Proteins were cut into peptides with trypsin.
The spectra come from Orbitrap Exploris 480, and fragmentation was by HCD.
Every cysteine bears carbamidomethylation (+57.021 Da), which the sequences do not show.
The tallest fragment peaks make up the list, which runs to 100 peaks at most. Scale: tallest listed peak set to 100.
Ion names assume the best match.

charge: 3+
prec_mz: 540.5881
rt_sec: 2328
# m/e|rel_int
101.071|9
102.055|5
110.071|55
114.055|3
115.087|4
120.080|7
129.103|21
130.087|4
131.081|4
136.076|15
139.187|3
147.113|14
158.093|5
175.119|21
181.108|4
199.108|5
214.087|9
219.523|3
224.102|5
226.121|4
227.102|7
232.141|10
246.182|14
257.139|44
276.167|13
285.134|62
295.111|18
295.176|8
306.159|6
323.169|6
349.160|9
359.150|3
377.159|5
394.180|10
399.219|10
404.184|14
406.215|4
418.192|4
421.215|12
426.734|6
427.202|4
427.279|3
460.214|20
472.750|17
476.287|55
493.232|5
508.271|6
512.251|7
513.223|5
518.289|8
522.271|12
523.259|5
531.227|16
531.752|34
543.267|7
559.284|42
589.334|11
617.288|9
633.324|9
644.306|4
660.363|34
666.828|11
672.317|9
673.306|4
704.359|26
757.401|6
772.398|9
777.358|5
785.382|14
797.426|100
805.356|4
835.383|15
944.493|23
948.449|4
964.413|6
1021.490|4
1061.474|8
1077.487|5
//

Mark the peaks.
- 147.11: y1 +K
- 406.22: y3 +MQ
- 543.27: y4 +H
- 672.32: y5 +E
- 835.38: y6 +Y
- 418.19: y6 2+
- 964.41: y7 +E
- 1061.47: y8 +P
- 460.21: b4
- 559.28: b5 +V
- 785.38: b7 +PE
- 948.45: b8 +Y
- 1077.49: b9 +E
- 673.31: b11 2+ +HM
- 129.10: y1-H2O
- 130.09: y1-NH3
- 101.07: imm(Q)
- 102.06: imm(E)
- 110.07: imm(H)
- 136.08: imm(Y)

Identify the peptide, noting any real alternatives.
SRSEVPEYEHMQK - high, 99%

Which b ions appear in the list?
b4, b5, b7, b8, b9 and b11.

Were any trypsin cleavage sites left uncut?
1 left uncut: after R2.